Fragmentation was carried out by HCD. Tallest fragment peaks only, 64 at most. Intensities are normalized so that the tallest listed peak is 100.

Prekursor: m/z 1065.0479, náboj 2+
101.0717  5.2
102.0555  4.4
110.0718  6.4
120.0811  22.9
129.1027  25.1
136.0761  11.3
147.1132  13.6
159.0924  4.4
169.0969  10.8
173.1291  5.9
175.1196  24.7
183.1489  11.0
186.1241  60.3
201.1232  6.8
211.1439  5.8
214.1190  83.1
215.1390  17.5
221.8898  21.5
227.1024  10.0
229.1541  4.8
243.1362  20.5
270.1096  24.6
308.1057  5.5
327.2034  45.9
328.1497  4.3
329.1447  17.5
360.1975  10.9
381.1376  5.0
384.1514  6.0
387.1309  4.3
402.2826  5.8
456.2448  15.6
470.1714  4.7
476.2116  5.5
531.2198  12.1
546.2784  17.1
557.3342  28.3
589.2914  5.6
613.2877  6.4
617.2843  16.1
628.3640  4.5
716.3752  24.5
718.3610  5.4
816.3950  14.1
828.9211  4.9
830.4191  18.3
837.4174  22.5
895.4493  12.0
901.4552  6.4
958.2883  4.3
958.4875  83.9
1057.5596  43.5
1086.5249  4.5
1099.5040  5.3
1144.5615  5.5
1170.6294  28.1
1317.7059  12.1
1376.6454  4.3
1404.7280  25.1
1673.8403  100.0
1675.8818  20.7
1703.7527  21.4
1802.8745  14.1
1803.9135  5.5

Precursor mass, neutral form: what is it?
(m/z − 1.00728) × 2 = 2128.081 Da.

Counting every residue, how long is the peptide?
20 residues.

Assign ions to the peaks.
ion	m/z
y(1)	175.1196
y(3)	360.1975
y(4)	546.2784
y(6)	716.3752
y(7)	830.4191
y(8)	901.4552
y(9)	958.4875
y(10)	1057.5596
y(11)	1170.6294
y(12)	1317.7059
y(13)	1404.7280
y(16)	1673.8403
y(16)^2	837.4174
y(17)	1802.8745
b(2)	214.1190
b(3)	327.2034
b(4)	456.2448
y(16)-NH3^2	828.9211
a(2)	186.1241
internal EP	227.1024
internal PGD	270.1096
immonium Q	101.0717
immonium E	102.0555
immonium F	120.0811
immonium W	159.0924

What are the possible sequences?
NVLEPGDSFLVGANGIWGQR (prob. 99%)

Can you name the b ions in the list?
b2, b3 and b4.

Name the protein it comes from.
Alanine--glyoxylate aminotransferase (AGXT, P21549), residues 92 to 111.

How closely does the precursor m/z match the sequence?
theoretical_mz=1065.0424; error=+5.2 ppm.

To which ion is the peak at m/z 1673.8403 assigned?
For m/z 1673.8403, the assignment is y(16): the last 16 residues (PGDSFLVGANGIWGQR), charge 1+.